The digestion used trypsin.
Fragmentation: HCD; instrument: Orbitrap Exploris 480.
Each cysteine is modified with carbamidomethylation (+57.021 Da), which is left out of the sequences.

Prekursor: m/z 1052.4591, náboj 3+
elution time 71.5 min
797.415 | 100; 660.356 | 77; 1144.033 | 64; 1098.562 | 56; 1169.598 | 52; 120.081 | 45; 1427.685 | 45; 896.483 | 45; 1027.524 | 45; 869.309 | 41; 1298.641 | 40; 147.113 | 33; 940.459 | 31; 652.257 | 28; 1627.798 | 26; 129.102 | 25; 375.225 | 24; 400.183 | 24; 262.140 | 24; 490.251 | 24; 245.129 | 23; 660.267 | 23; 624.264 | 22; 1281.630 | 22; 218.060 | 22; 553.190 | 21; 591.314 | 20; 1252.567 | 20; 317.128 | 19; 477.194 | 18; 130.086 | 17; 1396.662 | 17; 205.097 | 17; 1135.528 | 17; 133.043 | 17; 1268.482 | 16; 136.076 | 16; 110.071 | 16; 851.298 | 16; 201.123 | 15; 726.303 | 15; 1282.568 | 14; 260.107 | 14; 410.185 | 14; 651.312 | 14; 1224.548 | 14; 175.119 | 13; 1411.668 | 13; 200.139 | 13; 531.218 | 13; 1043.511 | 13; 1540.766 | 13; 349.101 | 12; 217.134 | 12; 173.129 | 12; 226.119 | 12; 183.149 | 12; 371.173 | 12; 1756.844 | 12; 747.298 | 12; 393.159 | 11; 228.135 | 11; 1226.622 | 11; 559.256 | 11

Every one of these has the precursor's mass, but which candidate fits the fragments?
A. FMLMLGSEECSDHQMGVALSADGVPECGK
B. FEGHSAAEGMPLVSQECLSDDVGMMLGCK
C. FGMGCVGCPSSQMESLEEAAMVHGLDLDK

Result: C, FGMGCVGCPSSQMESLEEAAMVHGLDLDK. Ion types: b and y; matched: 1 for A, 1 for B and 23 for C.

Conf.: secure, 99%
Identified fragments: 110.071 [imm H], 120.081 [imm F], 129.102 [y1-H2O], 130.086 [y1-NH3], 133.043 [imm C(cam)], 147.113 [y1], 173.129 [SL-CO internal], 201.123 [SL internal], 205.097 [b2], 218.060 [GC internal], 260.107 [CV internal], 262.140 [y2], 317.128 [GCV internal], 349.101 [MGC internal], 375.225 [y3], 393.159 [b4], 400.183 [PSSQ internal], 490.251 [y4], 553.190 [b5], 624.264 [a6], 652.257 [b6], 660.267 [PSSQME internal], 660.356 [y6], 797.415 [y7], 851.298 [b8-H2O], 869.309 [b8], 896.483 [y8], 1027.524 [y9], 1098.562 [y10], 1135.528 [y21-NH3++], 1144.033 [y21++], 1169.598 [y11], 1252.567 [y23++], 1268.482 [b12], 1298.641 [y12], 1427.685 [y13], 1540.766 [y14], 1627.798 [y15], 1756.844 [y16]